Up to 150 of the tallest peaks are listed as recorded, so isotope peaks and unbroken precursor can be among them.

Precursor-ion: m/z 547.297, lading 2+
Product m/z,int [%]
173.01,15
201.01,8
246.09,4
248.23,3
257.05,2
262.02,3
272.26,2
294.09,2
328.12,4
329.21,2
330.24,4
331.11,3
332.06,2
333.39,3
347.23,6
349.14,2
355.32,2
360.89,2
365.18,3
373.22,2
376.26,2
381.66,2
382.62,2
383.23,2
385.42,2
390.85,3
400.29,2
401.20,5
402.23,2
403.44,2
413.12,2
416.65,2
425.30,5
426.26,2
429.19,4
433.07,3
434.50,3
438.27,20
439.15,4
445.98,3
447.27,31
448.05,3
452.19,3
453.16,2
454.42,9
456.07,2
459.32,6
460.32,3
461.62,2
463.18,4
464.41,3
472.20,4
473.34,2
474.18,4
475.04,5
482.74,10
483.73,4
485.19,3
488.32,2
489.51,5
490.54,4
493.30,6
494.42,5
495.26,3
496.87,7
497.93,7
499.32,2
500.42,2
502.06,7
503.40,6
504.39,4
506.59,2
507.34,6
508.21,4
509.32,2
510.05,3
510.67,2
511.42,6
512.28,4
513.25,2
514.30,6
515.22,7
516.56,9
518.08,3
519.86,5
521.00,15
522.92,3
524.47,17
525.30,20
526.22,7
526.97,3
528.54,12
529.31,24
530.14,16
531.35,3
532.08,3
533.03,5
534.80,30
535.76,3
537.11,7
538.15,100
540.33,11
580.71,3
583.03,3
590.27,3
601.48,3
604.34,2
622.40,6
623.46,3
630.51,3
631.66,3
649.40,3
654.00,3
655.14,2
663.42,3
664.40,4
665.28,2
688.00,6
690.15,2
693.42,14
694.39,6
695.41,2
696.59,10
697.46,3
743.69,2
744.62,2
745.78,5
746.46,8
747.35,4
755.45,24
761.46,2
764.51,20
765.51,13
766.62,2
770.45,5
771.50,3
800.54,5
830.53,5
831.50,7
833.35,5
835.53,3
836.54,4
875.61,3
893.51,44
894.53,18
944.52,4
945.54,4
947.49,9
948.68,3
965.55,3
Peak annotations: 493.30 = y_4 | 622.40 = y_5 | 693.42 = y_6 | 764.51 = y_7 | 893.51 = y_8 | 447.27 = y_8^2+ | 201.01 = b_2 | 330.24 = b_3 | 401.20 = b_4 | 472.20 = b_5 | 947.49 = b_9 | 604.34 = y_5-H2O | 746.46 = y_7-H2O | 438.27 = y_8-H2O^2+ | 383.23 = b_4-H2O | 173.01 = a_2 | 538.15 = p-H2O^2+ | 694.39 = y_6 isotope | 765.51 = y_7 isotope | 894.53 = y_8 isotope | 948.68 = b_9 isotope
Matches: {"TVEAAEKAFK": "99%"}
Mods: none
Chemical formula: C49H80N12O16
Calculated monoisotopic mass: 1092.5815 Da
Cleavages seen: 6 of 9
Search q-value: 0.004
Source protein: Ribosome quality control complex subunit NEMF (Nemf, Q8CCP0)
Observed mass: 1092.579 Da
Order not shown by the fragments: T1-V2, K7-F9

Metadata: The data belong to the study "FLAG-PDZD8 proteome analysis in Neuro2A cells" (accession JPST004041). Sample organism: Mus musculus. Recorded for this sample: strain: Neuro2A; material: cells; extract: anti-FLAG immunoprecipitate, SDS-PAGE. The digest was prepared with trypsin. Instrument used: LTQ Orbitrap. Fragment tolerance: 0.5 m/z.